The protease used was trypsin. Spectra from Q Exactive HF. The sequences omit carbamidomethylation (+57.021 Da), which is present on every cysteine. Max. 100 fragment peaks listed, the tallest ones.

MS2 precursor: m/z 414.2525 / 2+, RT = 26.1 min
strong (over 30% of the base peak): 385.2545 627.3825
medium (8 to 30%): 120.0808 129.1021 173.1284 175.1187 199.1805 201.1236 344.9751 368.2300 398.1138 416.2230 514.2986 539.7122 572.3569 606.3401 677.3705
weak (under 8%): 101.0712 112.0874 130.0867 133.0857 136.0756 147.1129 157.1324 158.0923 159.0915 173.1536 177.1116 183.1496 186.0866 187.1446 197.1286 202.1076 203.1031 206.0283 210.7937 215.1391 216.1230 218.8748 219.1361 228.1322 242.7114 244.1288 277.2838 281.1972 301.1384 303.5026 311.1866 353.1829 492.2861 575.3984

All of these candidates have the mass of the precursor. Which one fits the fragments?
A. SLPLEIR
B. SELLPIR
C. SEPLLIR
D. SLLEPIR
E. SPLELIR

Option D.

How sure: high
Annotated peaks: 175.1187: y1+, 385.2545: y3+, 514.2986: y4+, 627.3825: y5+, 201.1236: b2+, 158.0923: y1-NH3+, 368.2300: y3-NH3+, 173.1284: a2+, 112.0874: imm(R-NH3)